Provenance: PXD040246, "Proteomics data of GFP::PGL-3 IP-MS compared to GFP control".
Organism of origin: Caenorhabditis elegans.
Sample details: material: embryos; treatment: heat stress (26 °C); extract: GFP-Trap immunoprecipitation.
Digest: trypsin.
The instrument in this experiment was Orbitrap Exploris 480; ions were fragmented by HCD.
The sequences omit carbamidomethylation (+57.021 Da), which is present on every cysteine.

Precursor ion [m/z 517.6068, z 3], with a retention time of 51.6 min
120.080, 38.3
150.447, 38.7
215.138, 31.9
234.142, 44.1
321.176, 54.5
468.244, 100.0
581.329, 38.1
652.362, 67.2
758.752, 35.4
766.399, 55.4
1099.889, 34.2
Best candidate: QLTAEELNAIFSSK, probability 90%
Molecular formula: C68H111N17O24
Calculated monoisotopic mass: 1549.7988 Da
Mass error: -0.1 ppm
Explained intensity: 80%
Bonds covered: 6 of 13
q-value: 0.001
From protein: ANK_REP_REGION domain-containing protein (CELE_T07C4.3, A0A8S4SL88)
Position in protein: 79-92
Species: Caenorhabditis elegans
Interpreted peaks:
120.080,immonium F
215.138,internal LT
234.142,y(2)
321.176,y(3)
468.244,y(4)
581.329,y(5)
652.362,y(6)
766.399,y(7)